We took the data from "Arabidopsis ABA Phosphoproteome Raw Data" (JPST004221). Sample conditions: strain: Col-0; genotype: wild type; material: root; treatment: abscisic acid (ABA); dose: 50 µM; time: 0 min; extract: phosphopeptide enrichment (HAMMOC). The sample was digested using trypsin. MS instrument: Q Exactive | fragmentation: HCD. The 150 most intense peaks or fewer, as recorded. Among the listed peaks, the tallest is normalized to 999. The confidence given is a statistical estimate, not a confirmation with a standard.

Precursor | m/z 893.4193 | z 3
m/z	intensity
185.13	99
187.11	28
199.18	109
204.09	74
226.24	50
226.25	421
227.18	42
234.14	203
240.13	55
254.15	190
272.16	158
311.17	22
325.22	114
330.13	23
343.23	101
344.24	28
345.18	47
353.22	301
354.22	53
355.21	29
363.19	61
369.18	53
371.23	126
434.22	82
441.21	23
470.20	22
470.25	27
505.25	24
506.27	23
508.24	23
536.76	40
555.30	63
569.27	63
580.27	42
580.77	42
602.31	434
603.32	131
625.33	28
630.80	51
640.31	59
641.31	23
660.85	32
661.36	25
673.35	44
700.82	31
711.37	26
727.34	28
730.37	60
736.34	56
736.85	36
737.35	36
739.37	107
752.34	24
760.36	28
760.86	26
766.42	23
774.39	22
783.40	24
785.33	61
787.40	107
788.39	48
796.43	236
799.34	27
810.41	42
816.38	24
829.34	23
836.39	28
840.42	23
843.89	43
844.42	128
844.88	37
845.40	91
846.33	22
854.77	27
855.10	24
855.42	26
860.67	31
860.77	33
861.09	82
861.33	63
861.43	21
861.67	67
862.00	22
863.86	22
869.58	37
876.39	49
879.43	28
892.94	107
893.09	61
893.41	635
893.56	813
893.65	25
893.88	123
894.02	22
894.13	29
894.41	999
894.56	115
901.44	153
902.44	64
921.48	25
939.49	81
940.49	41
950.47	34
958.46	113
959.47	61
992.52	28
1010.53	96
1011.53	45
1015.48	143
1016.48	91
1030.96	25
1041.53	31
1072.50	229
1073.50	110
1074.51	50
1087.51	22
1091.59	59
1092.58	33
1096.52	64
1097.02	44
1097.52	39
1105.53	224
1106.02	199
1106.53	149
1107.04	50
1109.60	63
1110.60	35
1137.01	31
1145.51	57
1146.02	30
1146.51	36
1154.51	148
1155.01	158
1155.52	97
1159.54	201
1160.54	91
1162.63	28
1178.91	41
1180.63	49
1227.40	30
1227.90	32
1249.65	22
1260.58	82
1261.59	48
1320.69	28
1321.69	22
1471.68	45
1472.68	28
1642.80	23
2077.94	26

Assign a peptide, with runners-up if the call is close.
  LASVPSGGGGGVAVAS[Phospho]ATSGGGGGGGAPAAESK (99%)

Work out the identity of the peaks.
185.13 is b2 | 187.11 is int(SV) | 234.14 is y2 | 240.13 is int(APA) | 254.15 is b3-H2O | 272.16 is b3 | 311.17 is int(APAA) | 343.23 is a4 | 344.24 is a4 isotope | 345.18 is y3-H2O | 353.22 is b4-H2O | 354.22 is b4-H2O isotope | 363.19 is y3 | 369.18 is int(PAAE) | 371.23 is b4 | 434.22 is y4 | 508.24 is y13++ | 536.76 is y14++ | 580.27 is y15++ | 580.77 is y15++ isotope | 602.31 is y6 | 603.32 is y6 isotope | 630.80 is y16++ | 673.35 is y7 | 700.82 is y18-H3PO4++ | 730.37 is y8 | 736.34 is y19-H3PO4++ | 736.85 is y19-H3PO4++ isotope | 737.35 is y19-H3PO4++ 2nd isotope | 783.40 is b10 | 785.33 is y19++ | 787.40 is y9 | 788.39 is y9 isotope | 840.42 is b11 | 844.42 is y10 | 860.77 is precursor-H3PO4+++ | 901.44 is y11 | 902.44 is y11 isotope | 921.48 is b12-H2O | 939.49 is b12 | 940.49 is b12 isotope | 958.46 is y12 | 959.47 is y12 isotope | 992.52 is b13-H2O | 1010.53 is b13 | 1011.53 is b13 isotope | 1015.48 is y13 | 1016.48 is y13 isotope | 1072.50 is y14 | 1073.50 is y14 isotope | 1074.51 is y14 2nd isotope | 1091.59 is b14-H2O | 1105.53 is y29-H3PO4++ | 1106.02 is y29-H3PO4++ isotope | 1106.53 is y29-H3PO4++ 2nd isotope | 1107.04 is y29-H3PO4++ 3rd isotope | 1109.60 is b14 | 1110.60 is b14 isotope | 1145.51 is y29-H2O++ | 1146.02 is y29-H2O++ isotope | 1146.51 is y29-H2O++ 2nd isotope | 1154.51 is y29++ | 1155.01 is y29++ isotope | 1155.52 is y29++ 2nd isotope | 1159.54 is y15 | 1160.54 is y15 isotope | 1162.63 is b15-H2O | 1180.63 is b15 | 1249.65 is b16-H3PO4 | 1260.58 is y16 | 1261.59 is y16 isotope | 1320.69 is b17-H3PO4 | 1321.69 is b17-H3PO4 isotope | 1471.68 is y19-H3PO4 | 1472.68 is y19-H3PO4 isotope